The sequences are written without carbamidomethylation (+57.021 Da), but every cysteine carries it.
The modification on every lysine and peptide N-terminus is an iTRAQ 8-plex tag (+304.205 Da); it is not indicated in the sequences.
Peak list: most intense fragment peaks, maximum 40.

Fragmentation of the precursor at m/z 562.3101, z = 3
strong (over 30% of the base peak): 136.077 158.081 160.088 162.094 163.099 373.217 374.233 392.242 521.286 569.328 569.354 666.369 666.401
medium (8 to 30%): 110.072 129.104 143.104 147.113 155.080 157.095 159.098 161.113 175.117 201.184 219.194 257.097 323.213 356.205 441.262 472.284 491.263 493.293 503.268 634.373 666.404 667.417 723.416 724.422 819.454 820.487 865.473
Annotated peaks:
175.117  y(1)
373.217  y(3)
392.242  b(1)
472.284  y(4)
493.293  a(2)
503.268  b(2)-H2O
521.286  b(2)
634.373  b(3)
666.401  y(6)
723.416  y(7)
865.473  b(6)
Best match: SELSSGPGPPVPTR
Estimated probability: 99%
Modified residues: only the fixed ones
Precursor mass error: -0.8 ppm
Bond coverage: 9 of 13
Source protein: Autophagy related 2A (ATG2A, A0ABI8AQV9)
Protein positions: 680-693
Observed mass: 1683.908 Da
Stretches of unproven order: S4-G6, P12-T13

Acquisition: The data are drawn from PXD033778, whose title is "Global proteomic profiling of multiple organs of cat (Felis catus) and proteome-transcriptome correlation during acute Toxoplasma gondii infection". The biological source of the sample is Felis catus. Sample details: time: 7 days post-infection. The protease here was trypsin. Instrument | TripleTOF 5600.